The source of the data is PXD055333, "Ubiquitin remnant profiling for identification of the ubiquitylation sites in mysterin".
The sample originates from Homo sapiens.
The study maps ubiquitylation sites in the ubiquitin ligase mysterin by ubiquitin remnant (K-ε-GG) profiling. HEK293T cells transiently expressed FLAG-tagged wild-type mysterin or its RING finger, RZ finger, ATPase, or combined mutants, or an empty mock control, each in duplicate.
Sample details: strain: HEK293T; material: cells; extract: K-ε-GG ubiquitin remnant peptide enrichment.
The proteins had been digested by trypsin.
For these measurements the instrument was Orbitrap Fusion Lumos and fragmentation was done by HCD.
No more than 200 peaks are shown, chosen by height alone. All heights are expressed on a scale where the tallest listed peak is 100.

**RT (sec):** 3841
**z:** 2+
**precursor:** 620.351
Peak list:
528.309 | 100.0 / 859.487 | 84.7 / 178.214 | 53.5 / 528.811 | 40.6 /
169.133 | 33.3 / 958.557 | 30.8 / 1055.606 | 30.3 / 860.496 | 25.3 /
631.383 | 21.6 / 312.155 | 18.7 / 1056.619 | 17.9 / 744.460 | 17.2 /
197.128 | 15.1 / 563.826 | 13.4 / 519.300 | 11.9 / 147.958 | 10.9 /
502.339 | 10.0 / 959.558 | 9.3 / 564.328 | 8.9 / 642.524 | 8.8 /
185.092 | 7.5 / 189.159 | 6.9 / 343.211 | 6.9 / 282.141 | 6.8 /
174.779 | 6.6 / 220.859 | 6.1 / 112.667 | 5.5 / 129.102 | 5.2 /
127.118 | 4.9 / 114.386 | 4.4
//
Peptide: [Acetyl]-AAPVDLELK[GG]K
Conf.: 90%
Alternative assignments: [Acetyl]-AAPVDLELKK[GG], probability 5%
Positional isomers that this scan does not fully resolve.
Chemical formula: C55H94N14O18; Share of listed intensity explained: 82%; Protein: Prefoldin subunit 1 (PFDN1, O60925); Neutral mass: 1238.687 Da
What each peak is for the leading candidate: 129.102: y1-H2O | 169.133: internal PV-CO | 185.092: b2 | 197.128: internal PV | 282.141: b3 | 312.155: internal PVD | 502.339: y3 | 519.300: y8-H2O^2+ | 528.309: y8^2+ | 528.811: y8^2+ M+1 | 563.826: y9^2+ | 564.328: y9^2+ M+1 | 631.383: y4 | 744.460: y5 | 859.487: y6 | 860.496: y6 M+1 | 958.557: y7 | 959.558: y7 M+1 | 1055.606: y8 | 1056.619: y8 M+1